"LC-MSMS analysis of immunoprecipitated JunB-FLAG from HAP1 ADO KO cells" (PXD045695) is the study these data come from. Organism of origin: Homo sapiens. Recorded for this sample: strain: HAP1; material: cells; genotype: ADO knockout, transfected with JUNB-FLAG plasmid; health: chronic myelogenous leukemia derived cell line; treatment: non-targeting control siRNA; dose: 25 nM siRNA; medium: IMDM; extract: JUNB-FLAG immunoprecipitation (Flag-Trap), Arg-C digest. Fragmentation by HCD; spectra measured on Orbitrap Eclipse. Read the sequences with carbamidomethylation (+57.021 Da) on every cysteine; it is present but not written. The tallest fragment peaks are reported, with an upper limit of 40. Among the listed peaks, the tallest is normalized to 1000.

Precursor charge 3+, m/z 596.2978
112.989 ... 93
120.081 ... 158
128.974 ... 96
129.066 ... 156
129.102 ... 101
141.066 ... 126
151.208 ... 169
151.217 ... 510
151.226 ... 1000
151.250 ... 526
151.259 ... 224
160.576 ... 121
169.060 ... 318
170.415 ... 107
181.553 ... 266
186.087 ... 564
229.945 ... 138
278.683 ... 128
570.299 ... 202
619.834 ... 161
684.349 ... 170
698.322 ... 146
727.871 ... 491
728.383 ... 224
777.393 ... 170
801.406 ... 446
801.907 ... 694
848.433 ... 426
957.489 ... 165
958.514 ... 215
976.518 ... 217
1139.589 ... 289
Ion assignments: y_6 = 777.393, y_7 = 848.433, y_8 = 976.518, y_9 = 1139.589, y_9²⁺ = 570.299, y_10²⁺ = 619.834, y_11²⁺ = 684.349, y_12²⁺ = 727.871, y_13²⁺ = 801.406, b_2 = 186.087, y_8-H2O = 958.514, b_2-NH3 = 169.060, immonium F = 120.081, y_13²⁺+i = 801.907
Assignment: GQFSEVYKATCLLDR (confidence 99%)
PTMs: only the fixed ones
Precursor mass error: -0.2 ppm
Matched intensity: 51%
Source protein: Serine/threonine-protein kinase Nek6 (NEK6, Q9HC98)
Position in protein: 54-68
Protein's organism: Homo sapiens
Stretches of unproven order: G1-Q2, T10-R15